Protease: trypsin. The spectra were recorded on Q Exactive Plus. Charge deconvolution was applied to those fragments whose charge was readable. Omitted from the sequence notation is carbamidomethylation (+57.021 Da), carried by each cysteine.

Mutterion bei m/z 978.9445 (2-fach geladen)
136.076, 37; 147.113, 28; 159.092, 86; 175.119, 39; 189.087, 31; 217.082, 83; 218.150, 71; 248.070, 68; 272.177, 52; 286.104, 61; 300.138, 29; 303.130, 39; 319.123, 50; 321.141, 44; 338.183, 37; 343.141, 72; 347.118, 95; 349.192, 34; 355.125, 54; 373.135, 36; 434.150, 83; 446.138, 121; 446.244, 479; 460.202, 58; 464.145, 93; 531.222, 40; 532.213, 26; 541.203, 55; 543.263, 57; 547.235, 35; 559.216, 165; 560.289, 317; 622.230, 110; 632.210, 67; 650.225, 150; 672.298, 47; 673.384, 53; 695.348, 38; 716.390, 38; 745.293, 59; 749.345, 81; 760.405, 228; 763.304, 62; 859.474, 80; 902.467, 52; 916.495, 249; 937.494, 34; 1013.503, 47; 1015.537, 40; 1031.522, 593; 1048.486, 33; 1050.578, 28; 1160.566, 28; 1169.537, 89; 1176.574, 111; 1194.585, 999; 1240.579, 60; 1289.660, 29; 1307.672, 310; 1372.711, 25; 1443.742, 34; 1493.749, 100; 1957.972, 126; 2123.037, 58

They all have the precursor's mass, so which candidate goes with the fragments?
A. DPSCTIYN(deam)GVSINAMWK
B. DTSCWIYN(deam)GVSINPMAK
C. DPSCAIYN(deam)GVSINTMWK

DTSCWIYN(deam)GVSINPMAK, labeled B. b and y ions matched to peaks: 1 for A, 16 for B and 1 for C.

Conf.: 99%
Explained peaks: 1194.585: y11; 1031.522: y10; 446.244: y4; 560.289: y5; 1307.672: y12; 916.495: y9; 760.405: y7; 650.225: b5; 446.138: b4-H2O; 1176.574: y11-H2O; 622.230: a5; 1493.749: y13; 347.118: int CW; 464.145: b4; 159.092: Imm-W; 434.150: int SCW; 217.082: b2; 859.474: y8; 343.141: int NPM; 218.150: y2; 248.070: int SC; 632.210: b5-H2O; 763.304: b6; 286.104: b3-H2O; 745.293: b6-H2O; 460.202: int CWI; 543.263: y5-NH3; 319.123: int CW-CO; 1013.503: y10-H2O; 136.076: Imm-Y; 547.235: int SCWI; 349.192: y3; 189.087: a2; 300.138: int PMA; 1289.660: y12-H2O; 147.113: y1